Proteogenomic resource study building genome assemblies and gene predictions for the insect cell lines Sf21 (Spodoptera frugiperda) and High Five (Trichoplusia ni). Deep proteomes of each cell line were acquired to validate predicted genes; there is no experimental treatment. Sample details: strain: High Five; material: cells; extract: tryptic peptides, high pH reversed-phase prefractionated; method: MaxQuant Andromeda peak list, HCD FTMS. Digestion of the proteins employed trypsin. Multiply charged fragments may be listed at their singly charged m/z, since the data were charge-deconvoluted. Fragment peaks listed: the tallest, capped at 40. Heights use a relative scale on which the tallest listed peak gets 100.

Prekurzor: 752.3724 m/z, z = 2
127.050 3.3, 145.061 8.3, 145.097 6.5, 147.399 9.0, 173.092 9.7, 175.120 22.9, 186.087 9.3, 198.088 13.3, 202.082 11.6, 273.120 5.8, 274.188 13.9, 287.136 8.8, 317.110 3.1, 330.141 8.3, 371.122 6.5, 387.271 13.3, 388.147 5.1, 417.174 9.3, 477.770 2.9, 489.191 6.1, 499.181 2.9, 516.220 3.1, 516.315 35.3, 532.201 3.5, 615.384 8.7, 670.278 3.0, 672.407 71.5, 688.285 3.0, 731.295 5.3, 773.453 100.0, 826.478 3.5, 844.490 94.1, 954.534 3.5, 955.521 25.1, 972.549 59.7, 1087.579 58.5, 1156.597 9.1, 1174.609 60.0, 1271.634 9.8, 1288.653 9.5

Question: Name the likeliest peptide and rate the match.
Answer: [Carbamyl]-TANSDQATGVEIVR
Probability correct: 90%
Next best: -

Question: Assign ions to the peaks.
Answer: y1+ (175.120); y2+ (274.188); y3+ (387.271); y4+ (516.315); y5+ (615.384); y6+ (672.407); y7+ (773.453); y8+ (844.490); y9+ (972.549); y10+ (1087.579); y11+ (1174.609); y12+ (1288.653); b1+ (145.061); b3+ (330.141); b4+ (417.174); b5+ (532.201); b7+ (731.295); y8-H2O+ (826.478); y9-H2O+ (954.534); y9-NH3+ (955.521); y9-H2O++ (477.770); y11-H2O+ (1156.597); y12-NH3+ (1271.634); b2-H2O+ (198.088); AT-CO internal (145.097); AT internal (173.092); AN internal (186.087); NS internal (202.082); ANS internal (273.120); NSD internal (317.110); ANSD internal (388.147)

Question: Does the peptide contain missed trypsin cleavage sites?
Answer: It has none.

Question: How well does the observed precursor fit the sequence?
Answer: The computed m/z is 752.3735; the error is therefore -1.5 ppm.

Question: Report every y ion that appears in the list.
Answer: y1, y2, y3, y4, y5, y6, y7, y8, y9, y10, y11 and y12.